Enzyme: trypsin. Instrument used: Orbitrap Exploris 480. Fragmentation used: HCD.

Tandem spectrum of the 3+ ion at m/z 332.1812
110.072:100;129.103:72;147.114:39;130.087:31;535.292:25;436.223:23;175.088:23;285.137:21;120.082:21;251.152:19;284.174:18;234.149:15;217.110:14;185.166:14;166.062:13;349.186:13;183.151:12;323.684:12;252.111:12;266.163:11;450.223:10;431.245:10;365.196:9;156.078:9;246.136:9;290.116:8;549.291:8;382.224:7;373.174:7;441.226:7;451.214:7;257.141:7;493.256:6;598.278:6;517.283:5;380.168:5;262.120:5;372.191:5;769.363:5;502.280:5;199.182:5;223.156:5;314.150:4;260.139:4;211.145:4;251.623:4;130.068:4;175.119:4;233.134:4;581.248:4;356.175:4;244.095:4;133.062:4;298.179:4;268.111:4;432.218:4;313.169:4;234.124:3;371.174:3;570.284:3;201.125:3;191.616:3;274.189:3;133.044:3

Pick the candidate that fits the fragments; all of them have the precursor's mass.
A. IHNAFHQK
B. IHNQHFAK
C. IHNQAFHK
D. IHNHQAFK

Answer: C

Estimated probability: 0.99
Labelled peaks: 147.11 y1+ | 284.17 y2+ | 431.25 y3+ | 502.28 y4+ | 441.23 y7++ | 251.15 b2+ | 365.20 b3+ | 493.26 b4+ | 129.10 y1-H2O+ | 130.09 y1-NH3+ | 266.16 y2-H2O+ | 223.16 a2+ | 314.15 int(NQA) | 356.18 int(AFH) | 380.17 int(HNQ) | 110.07 imm H | 120.08 imm F